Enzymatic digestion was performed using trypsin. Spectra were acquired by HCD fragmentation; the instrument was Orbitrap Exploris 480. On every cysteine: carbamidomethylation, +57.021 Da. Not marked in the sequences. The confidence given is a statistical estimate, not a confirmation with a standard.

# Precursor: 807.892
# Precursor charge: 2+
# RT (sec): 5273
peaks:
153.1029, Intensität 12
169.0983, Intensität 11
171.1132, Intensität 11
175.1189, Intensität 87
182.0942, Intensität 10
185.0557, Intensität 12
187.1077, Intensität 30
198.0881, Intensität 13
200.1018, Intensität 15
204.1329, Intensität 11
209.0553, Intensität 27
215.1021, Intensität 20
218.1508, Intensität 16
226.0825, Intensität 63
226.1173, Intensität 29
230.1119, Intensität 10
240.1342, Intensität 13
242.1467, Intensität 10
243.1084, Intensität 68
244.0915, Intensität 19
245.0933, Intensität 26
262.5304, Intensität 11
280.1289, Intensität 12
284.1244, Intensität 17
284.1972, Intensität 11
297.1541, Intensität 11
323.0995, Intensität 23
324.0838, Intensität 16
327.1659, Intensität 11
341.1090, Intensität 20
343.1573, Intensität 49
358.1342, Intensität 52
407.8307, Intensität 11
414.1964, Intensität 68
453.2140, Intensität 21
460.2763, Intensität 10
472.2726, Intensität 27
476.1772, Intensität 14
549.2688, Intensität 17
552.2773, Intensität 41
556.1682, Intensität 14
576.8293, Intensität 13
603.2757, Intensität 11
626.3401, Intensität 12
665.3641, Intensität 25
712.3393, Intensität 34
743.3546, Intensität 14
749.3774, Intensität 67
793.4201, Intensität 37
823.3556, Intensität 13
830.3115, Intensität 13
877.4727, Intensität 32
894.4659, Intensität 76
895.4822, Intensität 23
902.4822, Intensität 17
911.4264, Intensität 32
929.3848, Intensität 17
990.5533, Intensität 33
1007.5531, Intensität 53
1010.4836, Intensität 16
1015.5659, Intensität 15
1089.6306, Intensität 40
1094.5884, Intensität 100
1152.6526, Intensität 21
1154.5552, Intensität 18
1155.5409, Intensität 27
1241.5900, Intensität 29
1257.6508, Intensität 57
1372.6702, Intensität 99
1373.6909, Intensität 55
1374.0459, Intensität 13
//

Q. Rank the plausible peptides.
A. NQDYSLTQIVYDR
Conf.: 99%
Other candidates: none in contention

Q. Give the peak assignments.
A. [(175.1189, "y1"), (226.0825, "b2-NH3"), (230.1119, "int(TQ)"), (243.1084, "b2"), (244.0915, "int(QD)"), (341.1090, "b3-NH3"), (358.1342, "b3"), (453.2140, "y3"), (552.2773, "y4"), (665.3641, "y5"), (793.4201, "y6"), (894.4659, "y7"), (1007.5531, "y8"), (1094.5884, "y9"), (1257.6508, "y10"), (1372.6702, "y11")]
Probable second peptide in the scan: DVQAIVIKPADFTAK (2+, m/z 808.46): b2 215.1021, y2 218.1508, b4 414.1964, y7 749.3774, y8 877.4727, y10 1089.6306